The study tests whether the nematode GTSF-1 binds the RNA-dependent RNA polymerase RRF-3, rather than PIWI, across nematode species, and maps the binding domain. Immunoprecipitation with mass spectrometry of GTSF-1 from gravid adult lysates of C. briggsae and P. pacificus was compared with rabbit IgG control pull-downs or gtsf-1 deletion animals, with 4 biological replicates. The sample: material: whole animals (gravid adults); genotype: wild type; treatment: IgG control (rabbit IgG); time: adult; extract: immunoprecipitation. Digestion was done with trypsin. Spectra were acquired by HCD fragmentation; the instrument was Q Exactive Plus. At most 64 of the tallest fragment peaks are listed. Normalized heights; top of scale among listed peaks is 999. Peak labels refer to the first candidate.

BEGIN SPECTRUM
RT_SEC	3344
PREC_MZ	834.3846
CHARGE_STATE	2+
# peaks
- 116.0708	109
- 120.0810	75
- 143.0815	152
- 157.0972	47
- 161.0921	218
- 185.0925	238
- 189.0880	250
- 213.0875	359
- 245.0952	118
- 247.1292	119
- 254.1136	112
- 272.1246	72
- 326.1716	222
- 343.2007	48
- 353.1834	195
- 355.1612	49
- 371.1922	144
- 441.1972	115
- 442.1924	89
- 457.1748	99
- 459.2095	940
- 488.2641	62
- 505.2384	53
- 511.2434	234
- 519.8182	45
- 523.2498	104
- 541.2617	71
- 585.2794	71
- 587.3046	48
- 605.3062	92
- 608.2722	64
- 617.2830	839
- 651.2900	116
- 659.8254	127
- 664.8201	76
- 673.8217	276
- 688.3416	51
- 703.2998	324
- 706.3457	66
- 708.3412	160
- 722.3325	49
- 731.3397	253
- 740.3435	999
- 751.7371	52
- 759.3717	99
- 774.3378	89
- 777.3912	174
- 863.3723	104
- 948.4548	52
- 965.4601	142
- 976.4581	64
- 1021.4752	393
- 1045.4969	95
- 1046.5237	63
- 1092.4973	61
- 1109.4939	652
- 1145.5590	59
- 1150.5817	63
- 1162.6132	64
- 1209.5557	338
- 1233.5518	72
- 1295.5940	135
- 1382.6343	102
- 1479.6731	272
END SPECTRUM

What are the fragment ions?
int PS-28 = 157.10; a2 = 161.09; int PS = 185.09; b2 = 189.09; int PD = 213.09; int PM[+15.9949] = 245.10; y2 = 247.13; int PSS-18 = 254.11; int PSS = 272.12; int PDL = 326.17; b4-18 = 355.16; int PSSV = 371.19; y4-18 = 441.20; b5-18 = 442.19; int PM[+15.9949]PD = 457.17; y4 = 459.21; b6-18 = 541.26; int PSSVPH = 605.31; int PHTAPM[+15.9949] = 651.29; y6 = 703.30; y14-64(2+) = 708.34; y14-18(2+) = 731.34; y14(2+) = 740.34; y7 = 774.34; b10 = 965.46; y10-64 = 1045.50; y10 = 1109.49; b12-64 = 1145.56; b12 = 1209.56; y12 = 1295.59; y13 = 1382.63; y14 = 1479.67

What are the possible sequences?
STPSSVPHTAPM[+15.9949]PDLD
Est. probability: 99%

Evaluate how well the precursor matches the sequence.
Using the theoretical m/z of 834.3827, one obtains an error of +2.3 ppm.